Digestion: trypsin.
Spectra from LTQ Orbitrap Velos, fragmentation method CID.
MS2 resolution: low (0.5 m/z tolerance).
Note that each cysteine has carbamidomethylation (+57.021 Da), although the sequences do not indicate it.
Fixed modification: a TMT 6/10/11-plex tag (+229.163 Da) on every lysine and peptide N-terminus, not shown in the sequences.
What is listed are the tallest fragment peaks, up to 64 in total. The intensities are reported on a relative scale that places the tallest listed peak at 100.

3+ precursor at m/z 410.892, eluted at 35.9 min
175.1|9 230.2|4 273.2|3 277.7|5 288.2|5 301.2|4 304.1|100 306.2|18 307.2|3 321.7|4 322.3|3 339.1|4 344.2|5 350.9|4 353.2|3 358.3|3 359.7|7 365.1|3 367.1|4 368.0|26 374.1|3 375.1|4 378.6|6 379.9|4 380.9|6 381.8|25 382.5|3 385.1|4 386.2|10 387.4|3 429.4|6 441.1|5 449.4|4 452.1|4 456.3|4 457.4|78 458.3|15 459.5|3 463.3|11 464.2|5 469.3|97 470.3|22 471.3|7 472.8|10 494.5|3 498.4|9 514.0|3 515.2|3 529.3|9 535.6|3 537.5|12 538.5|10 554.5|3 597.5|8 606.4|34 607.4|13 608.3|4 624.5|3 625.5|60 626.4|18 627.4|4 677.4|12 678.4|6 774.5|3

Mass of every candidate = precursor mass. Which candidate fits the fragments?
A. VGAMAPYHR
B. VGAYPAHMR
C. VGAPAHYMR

Best fit: C
The matched b and y ions number 7 for A, 9 for B and 15 for C.

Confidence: 99%
Matched peaks: y1 at 175.1 | y2-H2O at 288.2 | y4++ at 304.1 | y2 at 306.2 | a2 at 358.3 | b6++ at 381.8 | b2 at 386.2 | b2 13C at 387.4 | a3 at 429.4 | b3 at 457.4 | b3 13C at 458.3 | b7++ at 463.3 | y3 at 469.3 | y3 13C at 470.3 | b4 at 554.5 | y4 at 606.4 | y4 13C at 607.4 | b5 at 625.5 | b5 13C at 626.4 | y5 at 677.4 | y5 13C at 678.4 | y6 at 774.5